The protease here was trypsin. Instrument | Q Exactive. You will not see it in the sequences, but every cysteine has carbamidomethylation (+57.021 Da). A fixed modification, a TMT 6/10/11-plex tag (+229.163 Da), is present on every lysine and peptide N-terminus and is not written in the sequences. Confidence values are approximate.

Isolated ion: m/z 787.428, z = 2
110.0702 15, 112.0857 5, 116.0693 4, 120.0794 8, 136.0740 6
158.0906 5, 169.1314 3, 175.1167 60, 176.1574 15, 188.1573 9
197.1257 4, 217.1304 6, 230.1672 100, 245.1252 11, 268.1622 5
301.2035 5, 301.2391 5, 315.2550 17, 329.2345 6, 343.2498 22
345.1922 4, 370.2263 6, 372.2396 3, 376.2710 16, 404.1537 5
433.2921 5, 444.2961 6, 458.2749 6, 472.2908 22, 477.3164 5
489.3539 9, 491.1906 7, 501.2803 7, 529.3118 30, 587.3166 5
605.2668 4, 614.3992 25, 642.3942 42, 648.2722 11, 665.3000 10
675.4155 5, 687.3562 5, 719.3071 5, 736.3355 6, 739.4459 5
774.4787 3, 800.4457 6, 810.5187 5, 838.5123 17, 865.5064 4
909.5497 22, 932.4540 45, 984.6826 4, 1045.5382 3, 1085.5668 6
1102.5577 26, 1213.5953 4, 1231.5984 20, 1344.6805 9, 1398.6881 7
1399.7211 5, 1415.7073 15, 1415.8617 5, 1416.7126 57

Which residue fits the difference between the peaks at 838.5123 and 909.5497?
Taking the difference yields 71.0374, in agreement with alanine (A), residue mass 71.0371.

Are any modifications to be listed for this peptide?
Nope.

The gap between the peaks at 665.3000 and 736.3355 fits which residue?
The gap comes to 71.0355. The residue that fits is alanine (A), residue mass 71.0371.

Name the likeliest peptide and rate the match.
LEGLPVAPFMDR
Conf.: secure, 99%
Lower-ranked matches: n/a

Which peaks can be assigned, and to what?
imm(R-NH3) = 112.09, imm(F) = 120.08, y1-NH3+ = 158.09, int(PV-CO) = 169.13, y1+ = 175.12, int(PV) = 197.13, int(PF-CO) = 217.13, cleaved tag = 230.17, int(PF) = 245.13, int(GLP) = 268.16, a1+ = 315.26, b1+ = 343.25, y3-NH3+ = 404.15, a2+ = 444.30, b2+ = 472.29, int(PFMD) = 491.19, b3+ = 529.31, a4+ = 614.40, b4+ = 642.39, y5-NH3+ = 648.27, y5+ = 665.30, y6-NH3+ = 719.31, y6+ = 736.34, b5+ = 739.45, a6+ = 810.52, b6+ = 838.51, b7+ = 909.55, y8+ = 932.45, y9+ = 1045.54, y10+ = 1102.56, y11-H2O+ = 1213.60, y11+ = 1231.60, b11+ = 1399.72

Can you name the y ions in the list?
y1, y5, y6, y8, y9, y10 and y11.